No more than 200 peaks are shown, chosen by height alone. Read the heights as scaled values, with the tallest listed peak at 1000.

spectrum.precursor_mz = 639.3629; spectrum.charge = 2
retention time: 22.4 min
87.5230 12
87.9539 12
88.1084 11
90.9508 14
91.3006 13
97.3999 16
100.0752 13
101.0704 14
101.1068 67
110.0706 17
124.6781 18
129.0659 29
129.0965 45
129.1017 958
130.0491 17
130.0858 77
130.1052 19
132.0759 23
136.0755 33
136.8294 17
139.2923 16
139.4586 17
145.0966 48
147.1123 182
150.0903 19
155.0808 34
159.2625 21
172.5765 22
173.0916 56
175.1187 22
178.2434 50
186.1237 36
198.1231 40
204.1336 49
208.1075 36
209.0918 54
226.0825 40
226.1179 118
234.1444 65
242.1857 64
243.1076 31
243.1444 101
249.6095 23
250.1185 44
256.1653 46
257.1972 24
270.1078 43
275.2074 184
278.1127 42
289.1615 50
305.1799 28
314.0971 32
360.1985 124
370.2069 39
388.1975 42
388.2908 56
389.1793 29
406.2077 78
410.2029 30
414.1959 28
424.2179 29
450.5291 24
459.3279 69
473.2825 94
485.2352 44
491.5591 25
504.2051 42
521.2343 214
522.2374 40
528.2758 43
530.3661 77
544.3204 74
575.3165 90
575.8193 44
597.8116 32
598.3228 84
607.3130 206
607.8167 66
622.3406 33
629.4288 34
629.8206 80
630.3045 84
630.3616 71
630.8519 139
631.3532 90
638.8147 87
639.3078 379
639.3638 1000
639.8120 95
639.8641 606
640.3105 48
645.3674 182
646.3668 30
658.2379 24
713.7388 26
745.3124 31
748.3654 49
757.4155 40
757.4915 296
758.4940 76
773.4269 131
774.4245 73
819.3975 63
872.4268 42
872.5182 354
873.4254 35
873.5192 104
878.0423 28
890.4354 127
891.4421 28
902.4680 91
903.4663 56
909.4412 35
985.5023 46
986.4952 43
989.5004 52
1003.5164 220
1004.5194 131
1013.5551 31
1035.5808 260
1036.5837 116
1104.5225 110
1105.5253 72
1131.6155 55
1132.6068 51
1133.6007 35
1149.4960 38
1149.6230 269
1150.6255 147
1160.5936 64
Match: KNYDGAVAALKK (0.99)
PTMs: none; Elemental formula: C57H96N16O17; Calculated mass: 1276.7139 Da; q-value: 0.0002; Order not shown by the fragments: G5-A6
Ion assignments:
* 639.3638 = precursor++
* 129.1017 = y(1)-H2O
* 639.8641 = precursor++ isotope
* 872.5182 = y(9)
* 757.4915 = y(8)
* 1149.6230 = y(11)
* 1035.5808 = y(10)
* 1003.5164 = b(10)
* 521.2343 = b(4)
* 275.2074 = y(2)
* 147.1123 = y(1)
* 1150.6255 = y(11) isotope
* 630.8519 = precursor-NH3++
* 1004.5194 = b(10) isotope
* 890.4354 = b(9)
* 226.1179 = b(2)-NH3
* 1036.5837 = y(10) isotope
* 873.5192 = y(9) isotope
* 243.1444 = b(2)
* 575.3165 = y(11)++
* 631.3532 = precursor-NH3++ isotope
* 406.2077 = b(3)
* 130.0858 = y(1)-NH3
* 530.3661 = y(5)
* 758.4940 = y(8) isotope
* 630.3616 = precursor-H2O++
* 459.3279 = y(4)
* 101.1068 = a(1)
* 242.1857 = int. LK
* 819.3975 = b(8)
* 388.2908 = y(3)
* 1131.6155 = b(11)
* 748.3654 = b(7)
* 985.5023 = b(10)-H2O
* 256.1653 = int. AAL
* 575.8193 = y(11)++ isotope
* 250.1185 = int. NY-CO
* 388.1975 = b(3)-H2O
* 278.1127 = int. NY
* 504.2051 = b(4)-NH3
* 872.4268 = b(9)-H2O
* 522.2374 = b(4) isotope
* 873.4254 = b(9)-H2O isotope
* 629.4288 = y(6)
* 136.0755 = immonium Y
* 410.2029 = b(8)++
* 389.1793 = b(3)-NH3
* 129.0659 = int. GA
* 891.4421 = b(9) isotope
* 257.1972 = y(2)-H2O
* 130.1052 = y(1)-H2O isotope
* 101.0704 = int. GA-CO
Likely co-fragmented peptide: ATDSEQTAIANR, 2+, precursor 638.81. Ions: b(2) 173.0916, y(1) 175.1187, y(2) 289.1615, y(3) 360.1985, y(4) 473.2825, y(5) 544.3204, y(6) 645.3674, y(7) 773.4269, y(8) 902.4680, y(9) 989.5004, y(10) 1104.5225

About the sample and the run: The sample under study is from Prevotella intermedia ATCC 25611 = DSM 20706. Proteins were subjected to digestion with trypsin. Measured on Orbitrap Fusion Lumos (HCD).